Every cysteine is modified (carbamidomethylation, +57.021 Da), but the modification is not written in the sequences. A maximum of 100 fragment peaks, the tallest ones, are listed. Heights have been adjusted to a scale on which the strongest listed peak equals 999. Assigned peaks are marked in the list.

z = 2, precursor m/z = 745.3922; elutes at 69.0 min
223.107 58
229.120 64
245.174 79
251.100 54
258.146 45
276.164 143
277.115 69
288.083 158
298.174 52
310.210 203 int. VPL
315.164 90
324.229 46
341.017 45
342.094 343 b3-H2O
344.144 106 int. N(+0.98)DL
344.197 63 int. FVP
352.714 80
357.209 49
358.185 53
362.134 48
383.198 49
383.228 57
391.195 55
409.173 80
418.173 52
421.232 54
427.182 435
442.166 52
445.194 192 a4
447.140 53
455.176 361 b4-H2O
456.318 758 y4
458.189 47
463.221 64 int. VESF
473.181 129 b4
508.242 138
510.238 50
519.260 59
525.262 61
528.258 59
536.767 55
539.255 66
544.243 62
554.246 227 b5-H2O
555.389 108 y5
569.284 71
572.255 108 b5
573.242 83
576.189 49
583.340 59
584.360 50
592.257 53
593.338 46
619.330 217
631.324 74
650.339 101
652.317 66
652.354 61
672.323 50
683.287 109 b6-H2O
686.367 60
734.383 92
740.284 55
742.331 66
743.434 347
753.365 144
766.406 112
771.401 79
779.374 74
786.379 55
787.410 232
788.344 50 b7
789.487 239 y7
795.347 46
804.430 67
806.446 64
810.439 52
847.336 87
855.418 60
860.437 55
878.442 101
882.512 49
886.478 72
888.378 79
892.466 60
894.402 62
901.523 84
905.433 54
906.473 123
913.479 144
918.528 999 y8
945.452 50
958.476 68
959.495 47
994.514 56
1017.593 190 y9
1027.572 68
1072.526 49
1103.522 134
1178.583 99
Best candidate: EN(+0.98)DLVESFVPLVK
Chance of being right: 95%
Mass error: -0.9 ppm
Share of listed intensity explained: 39%
Bond coverage: 6 of 12
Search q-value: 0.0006
Protein match: Serine/threonine-protein phosphatase 2A 65 kDa regulatory subunit A alpha isoform (PP2AA1, Q38845)
Protein positions: 119-131
Neutral mass: 1488.770 Da
Stretches of unproven order: E1-L4, P10-K13

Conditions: The biological source of the sample is Arabidopsis thaliana. Recorded for this sample: extract: IgG bead affinity purification, in-gel tryptic digest. Digest: trypsin. The mass spectrometer was maXis.